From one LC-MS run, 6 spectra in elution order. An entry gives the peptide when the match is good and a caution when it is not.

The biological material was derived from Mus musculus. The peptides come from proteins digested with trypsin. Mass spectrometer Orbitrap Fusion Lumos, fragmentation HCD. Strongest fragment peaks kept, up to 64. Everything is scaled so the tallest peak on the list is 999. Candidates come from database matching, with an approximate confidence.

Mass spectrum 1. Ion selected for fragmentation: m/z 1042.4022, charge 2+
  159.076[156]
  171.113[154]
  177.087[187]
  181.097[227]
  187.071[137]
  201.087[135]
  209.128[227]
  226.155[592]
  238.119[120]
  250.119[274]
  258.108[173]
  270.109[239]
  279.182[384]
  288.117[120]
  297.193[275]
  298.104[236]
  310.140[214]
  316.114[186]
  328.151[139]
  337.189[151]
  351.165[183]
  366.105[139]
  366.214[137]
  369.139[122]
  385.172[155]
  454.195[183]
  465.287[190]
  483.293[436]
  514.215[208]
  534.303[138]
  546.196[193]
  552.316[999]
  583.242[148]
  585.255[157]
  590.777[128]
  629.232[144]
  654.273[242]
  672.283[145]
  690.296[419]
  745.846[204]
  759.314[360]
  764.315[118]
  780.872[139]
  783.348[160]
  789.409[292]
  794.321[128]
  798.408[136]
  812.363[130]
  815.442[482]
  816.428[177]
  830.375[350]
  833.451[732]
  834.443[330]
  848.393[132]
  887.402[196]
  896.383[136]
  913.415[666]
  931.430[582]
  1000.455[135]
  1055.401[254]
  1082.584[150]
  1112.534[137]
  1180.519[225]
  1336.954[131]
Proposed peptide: KPASVS(+79.97)PTT(+79.97)PTS(+79.97)PTEGEAS (likely)
Neutral mass: 2082.790 Da
Assigned peaks: y2-H2O at 159.076, y2 at 177.087, b2-NH3 at 209.128, b2 at 226.155, int(GEA) at 258.108, b3-H2O at 279.182, y3-H2O at 288.117, b3 at 297.193, int(EGE-H2O) at 298.104, int(PTE-H2O) at 310.140, int(EGE) at 316.114, int(PTE) at 328.151, int(S(+79.97)PT) at 366.105, b4-H2O at 366.214, int(PTEG) at 385.172, b5-H2O at 465.287, b5 at 483.293, int(PTEGE) at 514.215, b6-H3PO4 at 552.316, int(PTEGEA) at 585.255, y7-H2O at 672.283, y7 at 690.296, y8-H3PO4 at 759.314, b8-H2O at 830.375, b8 at 848.393, b9-H3PO4 at 931.430, y10 at 1055.401

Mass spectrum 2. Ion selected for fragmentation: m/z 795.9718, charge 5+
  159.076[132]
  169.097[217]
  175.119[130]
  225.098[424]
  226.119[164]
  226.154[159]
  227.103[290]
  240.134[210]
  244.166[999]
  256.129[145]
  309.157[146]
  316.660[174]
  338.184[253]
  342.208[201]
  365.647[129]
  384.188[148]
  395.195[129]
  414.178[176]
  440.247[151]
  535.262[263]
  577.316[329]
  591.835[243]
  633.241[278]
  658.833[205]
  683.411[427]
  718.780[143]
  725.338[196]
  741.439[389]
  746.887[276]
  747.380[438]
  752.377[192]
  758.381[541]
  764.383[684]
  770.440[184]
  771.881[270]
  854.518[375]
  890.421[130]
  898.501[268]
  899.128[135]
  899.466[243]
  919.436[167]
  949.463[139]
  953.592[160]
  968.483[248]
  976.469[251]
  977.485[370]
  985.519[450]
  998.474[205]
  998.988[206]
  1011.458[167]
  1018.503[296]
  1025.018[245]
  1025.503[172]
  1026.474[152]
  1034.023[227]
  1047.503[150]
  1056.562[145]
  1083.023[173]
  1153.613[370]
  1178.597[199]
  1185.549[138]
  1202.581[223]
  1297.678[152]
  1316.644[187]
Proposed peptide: GNKS(+79.97)PS(+79.97)PPPDGSPAATPEIRVNHEPEPASGASPGATIPK via the M+1 peak (toss-up); else GNKS(+79.97)PSPPPDGS(+79.97)PAATPEIRVNHEPEPASGASPGATIPK via the M+1 peak (long shot); else GNKSPS(+79.97)PPPDGS(+79.97)PAATPEIRVNHEPEPASGASPGATIPK via the M+1 peak (long shot); else GNKS(+79.97)PSPPPDGSPAAT(+79.97)PEIRVNHEPEPASGASPGATIPK via the M+1 peak (long shot)
Positional isomers that this scan does not fully resolve.
Neutral mass: 3974.823 Da (M+1 peak)
Assigned peaks (top candidate): int(PGA) at 226.119, y2-H2O at 226.154, int(PAA) at 240.134, y2 at 244.166, int(SPA) at 256.129, y7²⁺ at 342.208, b7-H3PO4²⁺ at 365.647, int(PASGA) at 384.188, int(PEPA) at 395.195, b8-H3PO4²⁺ at 414.178, int(PGATI) at 440.247, y13²⁺ at 577.316, b6-H3PO4 at 633.241, y7 at 683.411, y8 at 770.440, y10 at 898.501, y11 at 985.519, y12 at 1056.562, y13 at 1153.613

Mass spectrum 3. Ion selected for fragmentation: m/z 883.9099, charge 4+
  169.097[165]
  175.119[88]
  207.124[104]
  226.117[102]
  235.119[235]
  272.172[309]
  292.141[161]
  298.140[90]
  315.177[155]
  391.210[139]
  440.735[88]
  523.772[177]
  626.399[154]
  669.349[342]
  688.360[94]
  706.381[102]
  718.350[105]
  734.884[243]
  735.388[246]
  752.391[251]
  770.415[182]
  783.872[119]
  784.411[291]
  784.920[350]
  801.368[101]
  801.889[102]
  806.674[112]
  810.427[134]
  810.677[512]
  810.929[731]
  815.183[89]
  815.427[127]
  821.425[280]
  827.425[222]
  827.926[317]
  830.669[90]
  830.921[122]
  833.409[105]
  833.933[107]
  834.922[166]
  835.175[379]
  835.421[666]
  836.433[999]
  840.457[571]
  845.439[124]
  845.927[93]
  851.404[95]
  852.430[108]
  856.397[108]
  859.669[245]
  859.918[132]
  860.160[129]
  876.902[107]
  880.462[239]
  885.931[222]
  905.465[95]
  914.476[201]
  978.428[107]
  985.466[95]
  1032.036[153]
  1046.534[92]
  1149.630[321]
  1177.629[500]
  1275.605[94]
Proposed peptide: ASRPLS(+79.97)ASQPSLPHGVPAPS(+79.97)PAASARPASSST(+79.97)PR (long shot); else ASRPLSAS(+79.97)QPSLPHGVPAPS(+79.97)PAASARPASSST(+79.97)PR (long shot); else ASRPLS(+79.97)ASQPSLPHGVPAPS(+79.97)PAASARPASSS(+79.97)TPR (long shot); else ASRPLS(+79.97)ASQPSLPHGVPAPS(+79.97)PAASARPASS(+79.97)STPR (long shot)
Positional isomers that this scan does not fully resolve.
Neutral mass: 3531.610 Da
Assigned peaks (top candidate): y1 at 175.119, y2 at 272.172, int(PHG) at 292.141, b3 at 315.177, int(PHGV) at 391.210, b9-H3PO4²⁺ at 440.735, y14-H3PO4²⁺ at 669.349, b14-H3PO4²⁺ at 706.381, b15-H3PO4²⁺ at 734.884, b15-H3PO4²⁺ isotope at 735.388, b15²⁺ at 783.872, b16-H3PO4²⁺ at 784.411, y16-H3PO4²⁺ at 801.368, b16²⁺ at 833.409, b9-H3PO4 at 880.462, b12-H3PO4 at 1177.629, b12 at 1275.605

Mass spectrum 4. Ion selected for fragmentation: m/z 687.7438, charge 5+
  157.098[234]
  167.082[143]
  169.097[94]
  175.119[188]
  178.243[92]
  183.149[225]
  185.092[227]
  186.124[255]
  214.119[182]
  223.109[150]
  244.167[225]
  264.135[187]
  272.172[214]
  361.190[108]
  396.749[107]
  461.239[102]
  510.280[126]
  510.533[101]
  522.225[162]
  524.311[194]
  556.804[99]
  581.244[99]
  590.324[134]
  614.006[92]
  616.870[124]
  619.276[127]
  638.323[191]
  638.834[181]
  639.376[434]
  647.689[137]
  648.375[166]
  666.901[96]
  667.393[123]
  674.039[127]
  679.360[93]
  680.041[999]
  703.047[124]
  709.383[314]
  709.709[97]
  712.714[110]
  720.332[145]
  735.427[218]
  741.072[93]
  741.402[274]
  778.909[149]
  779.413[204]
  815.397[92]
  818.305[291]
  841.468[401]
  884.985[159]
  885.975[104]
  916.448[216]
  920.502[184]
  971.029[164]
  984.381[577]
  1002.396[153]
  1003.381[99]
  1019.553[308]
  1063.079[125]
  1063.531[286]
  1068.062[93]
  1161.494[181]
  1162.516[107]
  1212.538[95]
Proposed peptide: T(+79.97)PSPPEEPSPLPSPTASPN(+0.98)HTLAPASPAPVRPR via the M+1 peak (very likely)
Elemental formula: C148H234N41O51P | Matched intensity: 50% | Backbone bonds with an ion: 15 of 32 | Neutral mass: 3433.683 Da (M+1 peak)
Assigned peaks: int(PS-CO) at 157.098, int(PS-H2O) at 167.082, int(AP) at 169.097, y1 at 175.119, int(PS) at 185.092, y2 at 272.172, y7²⁺ at 396.749, y10²⁺ at 524.311, y17³⁺ at 590.324, y18³⁺ at 614.006, y19³⁺ at 647.689, y13²⁺ at 666.901, y20³⁺ at 680.041, b7-H3PO4 at 720.332, y14²⁺ at 735.427, y22³⁺ at 741.402, b7 at 818.305, y16²⁺ at 841.468, y17²⁺ at 884.985, y18²⁺ at 920.502, y19²⁺ at 971.029, b9-H2O at 984.381, b9 at 1002.396, y20²⁺ at 1019.553, y21²⁺ at 1063.079, b11 at 1212.538

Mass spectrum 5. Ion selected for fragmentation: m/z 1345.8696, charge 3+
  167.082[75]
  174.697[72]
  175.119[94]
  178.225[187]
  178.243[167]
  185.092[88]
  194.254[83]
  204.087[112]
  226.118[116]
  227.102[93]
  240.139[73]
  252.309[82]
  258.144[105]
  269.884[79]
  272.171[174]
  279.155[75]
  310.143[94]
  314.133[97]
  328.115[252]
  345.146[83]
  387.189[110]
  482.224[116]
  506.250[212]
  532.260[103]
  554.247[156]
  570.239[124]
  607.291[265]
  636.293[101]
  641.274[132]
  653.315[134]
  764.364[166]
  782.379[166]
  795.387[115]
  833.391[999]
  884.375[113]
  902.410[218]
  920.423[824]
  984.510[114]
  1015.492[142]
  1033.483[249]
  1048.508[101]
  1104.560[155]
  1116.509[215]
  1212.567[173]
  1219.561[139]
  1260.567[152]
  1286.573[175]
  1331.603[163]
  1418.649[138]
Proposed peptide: APSPEPPT(+79.97)EEVAAETNS(+79.97)T(+79.97)PDDLEAQDALSPETTEEK (long shot); else APSPEPPT(+79.97)EEVAAET(+79.97)NST(+79.97)PDDLEAQDALSPETTEEK (long shot); else APSPEPPTEEVAAET(+79.97)NS(+79.97)T(+79.97)PDDLEAQDALSPETTEEK (long shot); else APS(+79.97)PEPPTEEVAAETNS(+79.97)T(+79.97)PDDLEAQDALSPETTEEK (long shot)
Positional isomers that this scan does not fully resolve.
Neutral mass: 4034.587 Da
Assigned peaks (top candidate): int(PS-H2O) at 167.082, int(PS) at 185.092, int(PE) at 227.102, y2-H2O at 258.144, int(SPE) at 314.133, int(PDD) at 328.115, y3-H2O at 387.189, b5 at 482.224, y4 at 506.250, int(PDDLE) at 570.239, y5 at 607.291, int(PDDLEA) at 641.274, y7 at 833.391, y8-H2O at 902.410, y8 at 920.423, y9-H2O at 1015.492, y10 at 1104.560, b11-H3PO4 at 1116.509, y11 at 1219.561, y13 at 1418.649

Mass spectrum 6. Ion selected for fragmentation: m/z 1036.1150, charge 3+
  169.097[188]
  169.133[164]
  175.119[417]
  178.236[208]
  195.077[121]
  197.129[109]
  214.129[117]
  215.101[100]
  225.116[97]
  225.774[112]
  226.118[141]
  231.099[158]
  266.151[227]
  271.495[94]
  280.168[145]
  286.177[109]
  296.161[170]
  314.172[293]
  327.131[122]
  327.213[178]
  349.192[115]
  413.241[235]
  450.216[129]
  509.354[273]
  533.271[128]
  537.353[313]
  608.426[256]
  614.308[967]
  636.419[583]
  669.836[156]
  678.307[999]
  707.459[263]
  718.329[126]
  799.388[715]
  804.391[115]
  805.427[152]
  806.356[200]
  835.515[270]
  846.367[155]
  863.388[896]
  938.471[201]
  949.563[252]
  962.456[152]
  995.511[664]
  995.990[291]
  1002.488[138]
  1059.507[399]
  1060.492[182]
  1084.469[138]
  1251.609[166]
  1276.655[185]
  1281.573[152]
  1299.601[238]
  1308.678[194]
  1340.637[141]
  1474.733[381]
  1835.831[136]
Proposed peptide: GRIPIVAQNS(+79.97)EEES(+79.97)PLS(+79.97)PVGQPMGM(+15.99)AR (likely); else GRIPIVAQNS(+79.97)EEES(+79.97)PLS(+79.97)PVGQPM(+15.99)GMAR (long shot)
Positional isomers that this scan does not fully resolve.
Species: Mus musculus | Neutral mass: 3105.323 Da
Assigned peaks (top candidate): int(PV-CO) at 169.133, y1 at 175.119, int(PV) at 197.129, b2 at 214.129, int(QP) at 226.118, b3 at 327.213, y4 at 450.216, a5 at 509.354, b5 at 537.353, a6 at 608.426, b11-H2O²⁺ at 614.308, b6 at 636.419, y13-H3PO4²⁺ at 669.836, y6 at 678.307, b7 at 707.459, y8-CH4SO at 799.388, y7 at 806.356, b8 at 835.515, y8-NH3 at 846.367, y8 at 863.388, b9 at 949.563, y9 at 962.456, y10-CH4SO at 995.511, y10 at 1059.507, b12-H3PO4 at 1276.655